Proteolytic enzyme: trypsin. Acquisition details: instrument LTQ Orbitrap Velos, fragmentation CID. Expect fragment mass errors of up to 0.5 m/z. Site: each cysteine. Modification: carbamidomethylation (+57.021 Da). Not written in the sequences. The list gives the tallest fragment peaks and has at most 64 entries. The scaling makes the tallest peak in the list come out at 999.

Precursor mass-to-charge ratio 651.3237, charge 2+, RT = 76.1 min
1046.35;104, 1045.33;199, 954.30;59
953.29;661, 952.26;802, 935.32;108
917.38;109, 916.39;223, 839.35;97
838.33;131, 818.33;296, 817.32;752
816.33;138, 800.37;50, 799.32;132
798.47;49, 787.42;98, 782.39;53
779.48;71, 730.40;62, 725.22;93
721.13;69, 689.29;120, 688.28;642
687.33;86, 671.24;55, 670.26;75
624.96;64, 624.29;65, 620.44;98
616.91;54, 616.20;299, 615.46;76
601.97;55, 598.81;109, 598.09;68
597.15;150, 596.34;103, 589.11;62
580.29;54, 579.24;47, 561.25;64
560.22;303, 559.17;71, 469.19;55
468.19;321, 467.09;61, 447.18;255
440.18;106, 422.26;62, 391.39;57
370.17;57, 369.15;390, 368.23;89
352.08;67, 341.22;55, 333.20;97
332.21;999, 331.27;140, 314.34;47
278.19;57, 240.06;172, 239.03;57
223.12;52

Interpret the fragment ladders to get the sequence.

The neutral mass is 1300.633 Da for the 2+ precursor at m/z 651.3237.

For the y series, read from the C-terminus and start from water plus a proton (19.018):
y? 332.21: +313.19 = a stretch that the mass alone does not identify
y? 447.18: +114.97 = D
y? 560.22: +113.04 = L/I
y? 688.28: +128.06 = K/Q
y? 817.32: +129.04 = E
y? 916.39: +99.07 = V
y? 1045.33: +128.94 = E
Gap from the last y ion to MH+: 256.31 = a gap consistent with K/Q + K/Q

Together the steps give [gap 256.31]EVE(K/Q)LD[gap 313.19], with each open stretch written as its mass. L stands for leucine or isoleucine, which have the same mass.

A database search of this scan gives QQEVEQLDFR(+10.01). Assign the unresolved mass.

QQ accounts for the 256.31 gap (calc. 256.117).
FR(+10.01) accounts for the 313.19 gap (calc. 313.178).
Calculated mass 1300.629 Da; observed 1300.633 Da.

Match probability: 99%
Fragment assignments:
mz,ion
332.21,y2+
817.32,y6+
688.28,y5+
369.15,b3-NH3+
468.19,b4-NH3+
560.22,y4+
818.33,y6+ isotope
447.18,y3+
916.39,y7+
1045.33,y8+
240.06,b2-NH3+
597.15,b5-NH3+
799.32,y6-H2O+
838.33,b7-NH3+
689.29,y5+ isotope
917.38,y7+ isotope
1046.35,y8+ isotope
725.22,b6-NH3+
368.23,b3-H2O+
670.26,y5-H2O+
598.09,b5-NH3+ isotope
561.25,y4+ isotope
467.09,b4-H2O+
239.03,b2-H2O+
370.17,b3-NH3+ isotope
469.19,b4-NH3+ isotope